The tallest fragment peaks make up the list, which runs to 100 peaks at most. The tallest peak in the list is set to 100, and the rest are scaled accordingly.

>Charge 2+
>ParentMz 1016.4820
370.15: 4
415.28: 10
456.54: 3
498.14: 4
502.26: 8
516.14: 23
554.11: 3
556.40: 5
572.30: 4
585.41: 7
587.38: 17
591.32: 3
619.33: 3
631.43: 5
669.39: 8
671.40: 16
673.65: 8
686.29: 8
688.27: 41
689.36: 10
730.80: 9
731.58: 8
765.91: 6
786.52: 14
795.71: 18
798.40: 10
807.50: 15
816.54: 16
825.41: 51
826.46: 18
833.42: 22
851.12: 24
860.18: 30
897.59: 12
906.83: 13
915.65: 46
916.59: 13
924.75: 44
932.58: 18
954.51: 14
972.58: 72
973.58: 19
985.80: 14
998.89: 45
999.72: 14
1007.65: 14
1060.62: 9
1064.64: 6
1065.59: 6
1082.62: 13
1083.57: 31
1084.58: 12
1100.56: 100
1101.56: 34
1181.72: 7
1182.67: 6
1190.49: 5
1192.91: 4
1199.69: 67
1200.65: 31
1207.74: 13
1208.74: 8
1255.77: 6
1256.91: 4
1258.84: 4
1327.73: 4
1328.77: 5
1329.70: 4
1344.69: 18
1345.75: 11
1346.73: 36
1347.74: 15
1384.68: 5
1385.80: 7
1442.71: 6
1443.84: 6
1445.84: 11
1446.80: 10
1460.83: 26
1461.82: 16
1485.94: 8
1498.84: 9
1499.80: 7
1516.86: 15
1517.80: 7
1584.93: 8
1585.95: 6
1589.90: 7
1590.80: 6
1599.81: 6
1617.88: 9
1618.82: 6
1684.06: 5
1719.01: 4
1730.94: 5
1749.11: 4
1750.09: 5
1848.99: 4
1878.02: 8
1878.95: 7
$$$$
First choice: ALEEENFVQFHTATMEK(+8) 0.99
Modified residues: a heavy SILAC label on K17 | Chemical formula: C83[13C]6H134N20[15N]2O30S | Backbone bonds with an ion: 14 of 16 | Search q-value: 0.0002 | Taxon: Staphylococcus aureus | Observed mass: 2030.949 Da
Peak assignments: [(1100.56, "y9+"), (972.58, "y8+"), (1199.69, "y10+"), (825.41, "y7+"), (915.65, "y15-H2O++"), (924.75, "y15++"), (688.27, "y6+"), (1346.73, "y11+"), (1101.56, "y9+ iso1"), (1083.57, "y9-NH3+"), (1200.65, "y10+ iso1"), (860.18, "y14++"), (1460.83, "y12+"), (851.12, "y14-H2O++"), (833.42, "b7+"), (973.58, "y8+ iso1"), (826.46, "y7+ iso1"), (795.71, "y13++"), (1344.69, "b11+"), (932.58, "b8+"), (587.38, "y5+"), (816.54, "b7-NH3+"), (1461.82, "y12+ iso1"), (671.40, "y6-NH3+"), (1516.86, "b13+"), (1347.74, "y11+ iso1"), (807.50, "y7-H2O+"), (786.52, "y13-H2O++"), (1007.65, "prec-H2O++"), (954.51, "y8-H2O+"), (1082.62, "y9-H2O+"), (1207.74, "b10+"), (1084.58, "y9-NH3+ iso1"), (1445.84, "b12+"), (1345.75, "b11+ iso1"), (1446.80, "b12+ iso1"), (415.28, "y3+"), (689.36, "y6+ iso1"), (1617.88, "b14+"), (1060.62, "b9+"), (1498.84, "b13-H2O+"), (1878.02, "b16+"), (686.29, "b6+"), (1208.74, "b10+ iso1"), (669.39, "b6-NH3+"), (1517.80, "b13+ iso1"), (1878.95, "b16+ iso1"), (1181.72, "y10-H2O+"), (1618.82, "b14+ iso1"), (1599.81, "b14-H2O+"), (1442.71, "y12-H2O+"), (1328.77, "y11-H2O+"), (1730.94, "b15-H2O+"), (1327.73, "b11-NH3+"), (572.30, "b5+"), (591.32, "y10-H2O++")]

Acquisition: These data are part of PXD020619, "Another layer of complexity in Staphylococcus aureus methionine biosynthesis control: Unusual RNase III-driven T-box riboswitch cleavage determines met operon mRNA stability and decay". The origin of the sample is Staphylococcus aureus subsp. aureus str. Newman. The sample: strain: Newman; material: cells; medium: chemically defined medium without methionine; treatment: methionine addition after methionine deprivation; dose: 10 mM methionine. Peptides were generated by digestion with trypsin. The fragment scans are low resolution (about ±0.5 m/z).